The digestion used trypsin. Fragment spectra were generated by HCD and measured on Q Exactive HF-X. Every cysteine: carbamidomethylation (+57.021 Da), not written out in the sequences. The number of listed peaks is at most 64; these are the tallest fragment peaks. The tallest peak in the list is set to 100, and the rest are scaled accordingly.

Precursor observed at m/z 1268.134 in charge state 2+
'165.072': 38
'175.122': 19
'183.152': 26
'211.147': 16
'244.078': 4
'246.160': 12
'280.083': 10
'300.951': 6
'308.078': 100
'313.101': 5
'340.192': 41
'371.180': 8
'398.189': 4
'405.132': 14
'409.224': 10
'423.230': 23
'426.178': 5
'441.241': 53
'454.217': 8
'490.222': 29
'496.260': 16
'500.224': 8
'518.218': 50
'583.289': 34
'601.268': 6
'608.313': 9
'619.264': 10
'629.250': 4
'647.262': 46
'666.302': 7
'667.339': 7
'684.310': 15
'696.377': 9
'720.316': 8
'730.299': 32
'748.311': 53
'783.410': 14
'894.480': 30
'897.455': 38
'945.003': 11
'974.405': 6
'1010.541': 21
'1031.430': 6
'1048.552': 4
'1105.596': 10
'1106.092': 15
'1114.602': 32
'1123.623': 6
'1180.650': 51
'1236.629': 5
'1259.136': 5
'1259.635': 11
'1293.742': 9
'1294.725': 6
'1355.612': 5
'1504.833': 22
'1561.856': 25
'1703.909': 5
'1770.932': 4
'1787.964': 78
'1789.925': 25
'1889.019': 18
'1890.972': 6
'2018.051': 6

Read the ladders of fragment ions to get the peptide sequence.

Neutral mass 2534.253 Da (precursor m/z 1268.134, 2+).

y ladder (C-terminus first), start = water + proton (19.018):
y1 175.122: +156.104 = R
y2 246.160: +71.038 = A
y3 409.224: +163.064 = Y
y4 496.260: +87.036 = S
y5 583.289: +87.029 = S
y6 696.377: +113.088 = L/I
y7 783.410: +87.033 = S
y8 897.455: +114.045 = N
y9 1010.541: +113.086 = L/I
y10 1123.623: +113.082 = L/I
y11 1180.650: +57.027 = G
y12 1293.742: +113.092 = L/I
y14 1504.833: +211.091 = possibly N + P
y15 1561.856: +57.023 = G
y17 1787.964: +226.108 = possibly E + P
y18 1889.019: +101.055 = T
y19 2018.051: +129.032 = E
Last y ion to MH+: 517.21 = a gap, left open

b ladder (N-terminus first), start = proton (1.007):
b2 308.078: +307.071 = possibly C(+57.02) + M(+15.99)
b3 405.132: +97.054 = P
b4 518.218: +113.086 = L/I
b5 647.262: +129.044 = E
b6 748.311: +101.049 = T
b8 974.405: +226.094 = possibly E + P
b9 1031.430: +57.025 = G
b? 1355.612: +324.182 = a gap, left open

These steps get as far as (307.071 Da)PLET(226.094 Da)G(211.091 Da)LGLLNSLSSYAR, leaving the gaps open. I and L are not distinguished.

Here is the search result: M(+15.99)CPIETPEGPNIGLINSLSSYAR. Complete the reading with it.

Gap 307.071 -> M(+15.99)C(+57.02) (307.066)
Gap 226.094 -> PE (226.095)
Gap 211.091 -> PN (211.096)
The peptide's calculated mass is 2534.215 Da.

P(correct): 99%
Fragment ions: 175.12 is y1 +R; 246.16 is y2 +A; 409.22 is y3 +Y; 496.26 is y4 +S; 583.29 is y5 +S; 696.38 is y6 +L; 783.41 is y7 +S; 897.46 is y8 +N; 1010.54 is y9 +I; 1123.62 is y10 +L; 1180.65 is y11 +G; 1293.74 is y12 +I; 1504.83 is y14 +PN; 1561.86 is y15 +G; 1787.96 is y17 +PE; 894.48 is y17++; 1889.02 is y18 +T; 945.00 is y18++; 2018.05 is y19 +E; 1114.60 is y21++ +PI; 308.08 is b2 +M(+15.99)C; 405.13 is b3 +P; 518.22 is b4 +I; 647.26 is b5 +E; 748.31 is b6 +T; 974.41 is b8 +PE; 1031.43 is b9 +G; 1355.61 is b12 +PNI; 1770.93 is y17-NH3; 1106.09 is y21-NH3++; 244.08 is b2-CH4SO; 454.22 is b4-CH4SO; 629.25 is b5-H2O; 684.31 is b6-CH4SO; 730.30 is b6-H2O; 280.08 is a2; 490.22 is a4; 619.26 is a5; 720.32 is a6; 1259.14 is parent-H2O++; 183.15 is int(PI-CO); 211.15 is int(PI); 340.19 is int(PIE); 371.18 is int(CPI); 441.24 is int(PIET); 500.22 is int(CPIE); 608.31 is int(PEGPNI); 667.34 is int(PIETPE); 1259.64 is parent-H2O++ M+1